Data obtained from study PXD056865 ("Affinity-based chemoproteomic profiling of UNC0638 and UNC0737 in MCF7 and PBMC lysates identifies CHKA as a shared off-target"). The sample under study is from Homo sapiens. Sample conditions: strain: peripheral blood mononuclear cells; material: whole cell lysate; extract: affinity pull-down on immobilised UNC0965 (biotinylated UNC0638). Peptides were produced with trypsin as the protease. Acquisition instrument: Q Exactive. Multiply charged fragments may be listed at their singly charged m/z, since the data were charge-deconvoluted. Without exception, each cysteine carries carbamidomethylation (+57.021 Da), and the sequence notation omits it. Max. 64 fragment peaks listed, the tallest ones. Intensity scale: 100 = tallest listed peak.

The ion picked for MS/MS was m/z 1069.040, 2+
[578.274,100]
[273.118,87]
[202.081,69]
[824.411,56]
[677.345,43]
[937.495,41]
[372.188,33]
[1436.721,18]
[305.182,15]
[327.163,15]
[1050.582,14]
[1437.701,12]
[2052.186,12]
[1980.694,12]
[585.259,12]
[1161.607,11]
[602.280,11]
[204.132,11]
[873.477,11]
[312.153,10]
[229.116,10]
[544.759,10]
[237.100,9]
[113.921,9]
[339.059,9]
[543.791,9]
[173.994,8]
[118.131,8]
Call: NSAVETVEQELLFVGSETGK 0.99
Theoretical neutral mass: 2136.0586 Da; Matched intensity: 78%; Bonds covered: 12 of 19; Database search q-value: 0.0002; Source protein: Probable ATP-dependent RNA helicase DDX52 (DDX52, Q9Y2R4); Organism: Homo sapiens; Precursor neutral mass: 2136.065 Da
What each peak is: 204.13 -> y2, 305.18 -> y3, 578.27 -> y6, 677.35 -> y7, 824.41 -> y8, 937.50 -> y9, 1050.58 -> y10, 1436.72 -> y13, 202.08 -> b2, 273.12 -> b3, 372.19 -> b4, 602.28 -> b6, 1161.61 -> y11-H2O, 229.12 -> int. VE